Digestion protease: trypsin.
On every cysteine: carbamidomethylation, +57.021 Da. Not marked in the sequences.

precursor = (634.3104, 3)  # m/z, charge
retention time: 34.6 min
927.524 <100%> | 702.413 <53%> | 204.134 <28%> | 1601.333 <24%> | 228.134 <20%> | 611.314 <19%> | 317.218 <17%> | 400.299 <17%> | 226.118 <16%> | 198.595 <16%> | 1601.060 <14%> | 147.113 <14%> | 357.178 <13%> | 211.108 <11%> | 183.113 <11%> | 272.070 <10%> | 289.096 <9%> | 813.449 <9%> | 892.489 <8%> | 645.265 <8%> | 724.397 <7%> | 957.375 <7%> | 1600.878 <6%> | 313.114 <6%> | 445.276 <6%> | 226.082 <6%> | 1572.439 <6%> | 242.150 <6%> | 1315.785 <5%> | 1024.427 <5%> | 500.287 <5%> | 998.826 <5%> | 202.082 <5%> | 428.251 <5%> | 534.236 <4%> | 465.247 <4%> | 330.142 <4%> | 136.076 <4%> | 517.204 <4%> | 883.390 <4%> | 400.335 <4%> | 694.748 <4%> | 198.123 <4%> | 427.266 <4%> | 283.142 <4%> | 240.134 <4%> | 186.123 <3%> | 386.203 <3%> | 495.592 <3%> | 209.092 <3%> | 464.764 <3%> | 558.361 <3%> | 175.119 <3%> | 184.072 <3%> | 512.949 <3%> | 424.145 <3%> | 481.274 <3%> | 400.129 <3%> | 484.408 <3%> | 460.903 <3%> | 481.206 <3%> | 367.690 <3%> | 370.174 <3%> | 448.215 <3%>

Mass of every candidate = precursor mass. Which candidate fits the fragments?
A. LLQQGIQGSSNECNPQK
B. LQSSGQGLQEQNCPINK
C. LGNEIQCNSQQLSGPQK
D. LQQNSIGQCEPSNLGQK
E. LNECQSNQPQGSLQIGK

Answer E: LNECQSNQPQGSLQIGK. The counts of b and y ions that match are 1 for A, 2 for B, 1 for C, 3 for D and 11 for E.

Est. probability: 99%
What each peak is: 147.113 = y1, 184.072 = int SN-H2O, 186.123 = y2-H2O, 198.123 = int QP-CO, 202.082 = int SN, 204.134 = y2, 211.108 = b2-NH3, 226.118 = int QP, 228.134 = b2, 242.150 = int LQ, 283.142 = int PQG, 289.096 = int CQ, 317.218 = y3, 330.142 = int QSN, 357.178 = b3, 370.174 = int PQGS, 386.203 = int QGSL, 427.266 = y4-H2O, 428.251 = y4-NH3, 445.276 = y4, 517.204 = b4, 558.361 = y5, 611.314 = int PQGSLQ, 645.265 = b5, 702.413 = y7, 813.449 = y8-NH3, 927.524 = y9, 957.375 = b8-NH3